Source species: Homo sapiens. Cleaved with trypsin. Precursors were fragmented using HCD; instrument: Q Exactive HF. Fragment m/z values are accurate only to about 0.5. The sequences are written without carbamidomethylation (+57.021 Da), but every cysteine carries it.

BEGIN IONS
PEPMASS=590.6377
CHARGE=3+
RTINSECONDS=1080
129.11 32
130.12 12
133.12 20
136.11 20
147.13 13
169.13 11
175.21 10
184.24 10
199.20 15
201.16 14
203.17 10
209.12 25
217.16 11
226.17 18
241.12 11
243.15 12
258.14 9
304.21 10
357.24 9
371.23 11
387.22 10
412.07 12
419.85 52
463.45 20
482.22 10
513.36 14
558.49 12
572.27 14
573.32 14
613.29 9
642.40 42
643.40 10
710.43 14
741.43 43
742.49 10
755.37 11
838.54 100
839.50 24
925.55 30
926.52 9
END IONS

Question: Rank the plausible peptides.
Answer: NKQEESESPVERPLK
Confidence in the match: 99%

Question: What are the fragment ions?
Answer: 838.54: y7; 419.85: y7(2+); 741.43: y6; 642.40: y5; 129.11: y1-18; 925.55: y8; 839.50: y7 isotope; 463.45: y8(2+); 226.17: b2-17; 513.36: y4; 147.13: y1; 243.15: b2; 371.23: b3; 643.40: y5 isotope; 482.22: b4-18; 742.49: y6 isotope; 926.52: y8 isotope; 357.24: y3

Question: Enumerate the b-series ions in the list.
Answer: b2 and b3.

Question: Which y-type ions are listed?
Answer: y1, y3, y4, y5, y6, y7 and y8.

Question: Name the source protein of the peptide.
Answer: SRSF protein kinase 1 (SRPK1, Q96SB4), residues 304 to 318.